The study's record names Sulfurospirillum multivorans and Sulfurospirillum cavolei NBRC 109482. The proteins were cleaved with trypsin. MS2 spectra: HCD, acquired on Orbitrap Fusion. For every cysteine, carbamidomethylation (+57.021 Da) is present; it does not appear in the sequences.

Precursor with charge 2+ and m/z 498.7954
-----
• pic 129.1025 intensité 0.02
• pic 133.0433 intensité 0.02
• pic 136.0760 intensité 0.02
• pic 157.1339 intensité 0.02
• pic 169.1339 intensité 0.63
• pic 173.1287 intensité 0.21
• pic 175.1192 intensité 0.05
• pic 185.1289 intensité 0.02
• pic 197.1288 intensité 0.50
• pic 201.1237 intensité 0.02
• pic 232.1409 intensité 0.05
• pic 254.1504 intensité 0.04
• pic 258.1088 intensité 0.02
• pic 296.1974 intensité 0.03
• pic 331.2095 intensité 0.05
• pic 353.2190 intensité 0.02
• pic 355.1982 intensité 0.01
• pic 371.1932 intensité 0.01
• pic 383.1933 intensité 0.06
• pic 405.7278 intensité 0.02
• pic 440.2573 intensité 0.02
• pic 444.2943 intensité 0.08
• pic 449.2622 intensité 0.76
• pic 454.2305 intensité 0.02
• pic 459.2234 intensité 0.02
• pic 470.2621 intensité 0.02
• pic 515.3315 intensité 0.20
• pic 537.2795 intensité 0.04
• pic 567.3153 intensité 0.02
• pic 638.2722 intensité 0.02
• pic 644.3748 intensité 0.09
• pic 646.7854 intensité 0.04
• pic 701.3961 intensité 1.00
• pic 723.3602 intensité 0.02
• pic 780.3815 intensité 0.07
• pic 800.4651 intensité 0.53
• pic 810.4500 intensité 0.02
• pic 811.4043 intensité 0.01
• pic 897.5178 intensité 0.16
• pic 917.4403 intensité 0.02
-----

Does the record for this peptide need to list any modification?
None.

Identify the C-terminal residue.
Arginine, R.

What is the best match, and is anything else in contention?
VPVGEALVGR (confidence 0.99)

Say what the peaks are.
701.3961 y(7), 449.2622 y(9)++, 169.1339 a(2), 800.4651 y(8), 197.1288 b(2), 515.3315 y(5), 897.5178 y(9), 644.3748 y(6), 444.2943 y(4), 383.1933 internal PVGE, 175.1192 y(1), 331.2095 y(3), 232.1409 y(2), 254.1504 internal PVG, 296.1974 b(3), 454.2305 internal PVGEA, 353.2190 b(4), 567.3153 internal PVGEAL, 157.1339 internal AL-CO, 440.2573 y(9)-H2O++, 258.1088 internal GEA, 185.1289 internal AL, 371.1932 internal GEAL
Probable second peptide in the scan: TVCTNHGWGSAFR/3 at m/z 498.23, with 201.1237 b(2), 537.2795 y(5), 723.3602 y(6), 780.3815 y(7), 917.4403 y(8)